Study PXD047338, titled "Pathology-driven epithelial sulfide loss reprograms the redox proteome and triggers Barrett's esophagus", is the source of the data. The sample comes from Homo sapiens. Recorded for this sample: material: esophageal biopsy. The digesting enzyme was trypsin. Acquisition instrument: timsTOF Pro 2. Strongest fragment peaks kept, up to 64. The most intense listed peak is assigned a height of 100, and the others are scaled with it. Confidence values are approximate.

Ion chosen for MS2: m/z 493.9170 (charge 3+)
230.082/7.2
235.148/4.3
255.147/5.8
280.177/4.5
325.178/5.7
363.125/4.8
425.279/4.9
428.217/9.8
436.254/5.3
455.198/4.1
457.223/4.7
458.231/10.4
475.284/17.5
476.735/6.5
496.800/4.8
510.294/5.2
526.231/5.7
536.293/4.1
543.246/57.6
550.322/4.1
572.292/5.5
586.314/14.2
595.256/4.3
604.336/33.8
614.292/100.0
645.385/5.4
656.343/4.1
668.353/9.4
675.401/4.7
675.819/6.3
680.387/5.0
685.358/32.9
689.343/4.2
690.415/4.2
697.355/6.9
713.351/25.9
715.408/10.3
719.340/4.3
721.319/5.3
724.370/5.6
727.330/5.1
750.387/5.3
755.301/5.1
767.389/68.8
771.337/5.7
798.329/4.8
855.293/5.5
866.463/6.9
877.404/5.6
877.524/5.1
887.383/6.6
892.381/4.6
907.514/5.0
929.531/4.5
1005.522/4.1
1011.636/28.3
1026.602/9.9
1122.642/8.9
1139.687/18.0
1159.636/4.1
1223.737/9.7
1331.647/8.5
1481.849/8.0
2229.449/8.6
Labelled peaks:
m/z 475.284: y4
m/z 604.336: y5 +E
m/z 767.389: y6 +Y
m/z 866.463: y7 +V
m/z 428.217: b4
m/z 543.246: b5 +D
m/z 614.292: b6 +A
m/z 713.351: b7 +V
m/z 586.314: y5-18
m/z 526.231: b5-17
m/z 685.358: a7
First choice: RAAEDAVYELQSK (confident)
Modifications: none | Mass error: -5.0 ppm | Bonds covered: 6 of 12 | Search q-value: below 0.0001 | Organism: Homo sapiens | Order taken from the database: R1-E4, L10-K13